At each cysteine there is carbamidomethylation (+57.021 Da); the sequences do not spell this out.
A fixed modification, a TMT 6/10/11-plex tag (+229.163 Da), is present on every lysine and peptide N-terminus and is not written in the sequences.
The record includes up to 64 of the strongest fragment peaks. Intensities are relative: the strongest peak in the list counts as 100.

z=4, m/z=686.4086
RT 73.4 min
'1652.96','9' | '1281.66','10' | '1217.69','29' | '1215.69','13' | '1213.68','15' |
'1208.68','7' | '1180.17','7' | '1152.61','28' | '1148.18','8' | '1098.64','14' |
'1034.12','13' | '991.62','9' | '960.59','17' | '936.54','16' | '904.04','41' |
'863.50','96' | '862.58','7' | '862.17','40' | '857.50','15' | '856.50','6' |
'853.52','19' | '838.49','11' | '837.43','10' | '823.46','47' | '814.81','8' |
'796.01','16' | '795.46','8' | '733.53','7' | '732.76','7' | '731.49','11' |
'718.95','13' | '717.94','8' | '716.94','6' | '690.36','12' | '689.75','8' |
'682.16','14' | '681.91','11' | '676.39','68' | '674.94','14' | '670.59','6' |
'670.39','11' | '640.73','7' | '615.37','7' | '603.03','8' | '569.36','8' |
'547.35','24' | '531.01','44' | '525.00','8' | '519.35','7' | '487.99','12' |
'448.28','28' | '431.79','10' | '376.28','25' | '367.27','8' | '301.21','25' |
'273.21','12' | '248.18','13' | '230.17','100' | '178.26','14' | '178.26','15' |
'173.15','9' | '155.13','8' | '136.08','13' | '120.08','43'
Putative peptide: AFVEFLTDEIKEEKK
Match confidence: 99%
Chemical formula: C116[13C]16H212N22[15N]4O35 | Calculated monoisotopic mass: 2741.6027 Da | Share of listed intensity explained: 65% | Bonds covered: 14 of 14 | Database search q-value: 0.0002 | Neutral mass: 2741.605 Da | Stretches of unproven order: none
Marked peaks: 120.08 is imm. F | 230.17 is cleaved tag | 273.21 is a1 | 301.21 is b1 | 367.27 is y2(2+) | 376.28 is y1 | 431.79 is y3(2+) | 448.28 is b2 | 487.99 is y6(3+) | 519.35 is a3 | 531.01 is y7(3+) | 547.35 is b3 | 603.03 is y9(3+) | 640.73 is y10(3+) | 674.94 is y5(2+) | 676.39 is b4 | 681.91 is parent-H2O(4+) | 682.16 is parent-NH3(4+) | 689.75 is y11(3+) | 731.49 is y6(2+) | 732.76 is y12(3+) | 733.53 is y2 | 795.46 is a5 | 796.01 is y7(2+) | 814.81 is y14(3+) | 823.46 is b5 | 853.52 is y8(2+) | 862.58 is y3 | 904.04 is y9(2+) | 936.54 is b6 | 960.59 is y10(2+) | 991.62 is y4 | 1034.12 is y11(2+) | 1098.64 is y12(2+) | 1148.18 is y13(2+) | 1152.61 is b8 | 1281.66 is b9

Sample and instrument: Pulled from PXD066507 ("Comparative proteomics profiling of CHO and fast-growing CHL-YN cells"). The material is from Cricetulus griseus. The study compares the proteomes of antibody-producing Chinese hamster lung (CHL-YN) cells, antibody-producing CHO-K1 cells and Chinese hamster lung tissue. The aim is to find which features of the fast-growing CHL-YN host come from the tissue and which are unique to the cell line. Biological triplicates of each group were TMT10plex-labelled, pooled and fractionated into 24 fractions, so each run holds all groups. Proteins were proteolysed with trypsin. Fragment spectra were generated by HCD and measured on Orbitrap Fusion Lumos.